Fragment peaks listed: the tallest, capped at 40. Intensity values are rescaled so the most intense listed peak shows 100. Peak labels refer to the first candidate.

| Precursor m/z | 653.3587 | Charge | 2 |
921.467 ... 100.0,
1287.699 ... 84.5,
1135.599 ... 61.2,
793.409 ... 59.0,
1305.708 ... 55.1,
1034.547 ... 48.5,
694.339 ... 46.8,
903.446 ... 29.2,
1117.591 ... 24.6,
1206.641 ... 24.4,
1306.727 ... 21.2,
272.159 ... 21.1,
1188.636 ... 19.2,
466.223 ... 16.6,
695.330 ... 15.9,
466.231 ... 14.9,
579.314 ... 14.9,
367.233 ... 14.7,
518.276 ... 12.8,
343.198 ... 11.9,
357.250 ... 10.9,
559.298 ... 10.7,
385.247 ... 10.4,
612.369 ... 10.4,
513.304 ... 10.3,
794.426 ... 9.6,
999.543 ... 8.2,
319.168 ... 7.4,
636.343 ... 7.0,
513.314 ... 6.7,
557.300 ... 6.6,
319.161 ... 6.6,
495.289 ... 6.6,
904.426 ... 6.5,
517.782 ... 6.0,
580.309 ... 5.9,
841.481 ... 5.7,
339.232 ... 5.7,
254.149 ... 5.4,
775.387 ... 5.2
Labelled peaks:
254.149 b3-H2O
272.159 b3
319.161 y3
343.198 int TLQ
357.250 a4
367.233 b4-H2O
385.247 b4
466.231 y4
495.289 b5-H2O
513.304 b5
517.782 y9(2+)
559.298 y10-H2O(2+)
579.314 y5
612.369 b6
694.339 y6
775.387 y7-H2O
793.409 y7
903.446 y8-H2O
904.426 y8-NH3
921.467 y8
1034.547 y9
1117.591 y10-H2O
1135.599 y10
1188.636 y11-H2O
1206.641 y11
1305.708 parent
Best candidate: VATLQVDLFDGK, probability 99%
Error: +4.0 ppm
Intensity explained: 75%
Backbone bonds with an ion: 9 of 11
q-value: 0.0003
Observed mass: 1304.703 Da
Order not shown by the fragments: D10-K12

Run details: The protease used was trypsin. Measured on timsTOF HT.